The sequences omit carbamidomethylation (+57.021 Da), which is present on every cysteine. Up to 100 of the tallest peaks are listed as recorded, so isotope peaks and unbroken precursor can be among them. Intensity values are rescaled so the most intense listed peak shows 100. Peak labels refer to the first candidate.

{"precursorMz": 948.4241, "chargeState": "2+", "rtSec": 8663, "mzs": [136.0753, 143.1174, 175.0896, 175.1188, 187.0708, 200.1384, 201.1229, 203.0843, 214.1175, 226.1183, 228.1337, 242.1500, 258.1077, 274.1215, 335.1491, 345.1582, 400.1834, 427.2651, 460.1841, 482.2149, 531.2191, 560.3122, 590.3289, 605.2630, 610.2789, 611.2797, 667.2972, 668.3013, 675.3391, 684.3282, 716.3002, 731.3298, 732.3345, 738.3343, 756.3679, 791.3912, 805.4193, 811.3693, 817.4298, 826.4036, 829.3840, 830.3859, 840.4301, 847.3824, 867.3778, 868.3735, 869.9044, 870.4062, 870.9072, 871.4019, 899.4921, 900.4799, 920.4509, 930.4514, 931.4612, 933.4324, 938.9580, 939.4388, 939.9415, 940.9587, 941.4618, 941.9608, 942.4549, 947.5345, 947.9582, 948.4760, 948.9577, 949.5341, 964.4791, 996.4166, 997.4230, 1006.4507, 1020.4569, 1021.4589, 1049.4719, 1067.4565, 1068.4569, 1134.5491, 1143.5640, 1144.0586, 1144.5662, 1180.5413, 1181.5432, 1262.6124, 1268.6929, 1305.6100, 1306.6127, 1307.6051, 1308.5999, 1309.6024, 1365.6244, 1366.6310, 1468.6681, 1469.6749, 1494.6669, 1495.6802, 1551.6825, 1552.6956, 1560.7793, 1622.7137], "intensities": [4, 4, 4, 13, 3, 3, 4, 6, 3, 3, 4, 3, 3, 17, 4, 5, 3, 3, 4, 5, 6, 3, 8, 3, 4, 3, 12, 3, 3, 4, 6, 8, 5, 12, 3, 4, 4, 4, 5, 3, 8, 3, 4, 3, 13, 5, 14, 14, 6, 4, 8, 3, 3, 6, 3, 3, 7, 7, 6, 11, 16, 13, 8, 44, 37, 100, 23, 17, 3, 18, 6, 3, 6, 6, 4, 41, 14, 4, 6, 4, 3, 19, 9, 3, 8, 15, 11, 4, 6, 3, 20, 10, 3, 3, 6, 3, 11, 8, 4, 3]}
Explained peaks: 175.12 is y1 +R; 335.15 is y2 +C; 482.21 is y3 +F; 610.28 is y4 +Q; 667.30 is y5 +G; 738.33 is y6 +A; 867.38 is y7 +E; 996.42 is y8 +E; 1067.46 is y9 +A; 1180.54 is y10 +I; 1308.60 is y11 +Q; 1365.62 is y12 +G; 1494.67 is y13 +E; 1551.68 is y14 +G; 1622.71 is y15 +A; 847.38 is y16²⁺ +A; 203.08 is b2 +MA; 274.12 is b3 +A; 345.16 is b4 +A; 531.22 is b6 +GE; 716.30 is b8 +GQ; 829.38 is b9 +I; 811.37 is b9-H2O; 175.09 is a2; 187.07 is int GE; 214.12 is int AAA; 242.15 is int QI; 258.11 is int AGE; 611.28 is y4 M+1; 668.30 is y5 M+1; 830.39 is b9 M+1; 868.37 is y7 M+1; 997.42 is y8 M+1; 1068.46 is y9 M+1; 1181.54 is y10 M+1; 1309.60 is y11 M+1; 1366.63 is y12 M+1; 1495.68 is y13 M+1; 1552.70 is y14 M+1
Rank 1: MAAAGEGQIAEEAGQFCR
Certainty: high, 99%
Modified residues: only the fixed ones
Calculated mass: 1894.8302 Da
Precursor error: +1.8 ppm
Share of listed intensity explained: 38%
Backbone bonds with an ion: 16 of 17
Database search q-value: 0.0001
Measured neutral mass: 1894.834 Da

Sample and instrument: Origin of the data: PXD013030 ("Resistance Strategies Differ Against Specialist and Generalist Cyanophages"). Recorded for this sample: organism: Synechococcus; treatment: cyanophage infection. Proteins were cut into peptides with trypsin. Peptides were fragmented with HCD and the spectra were recorded on Q Exactive.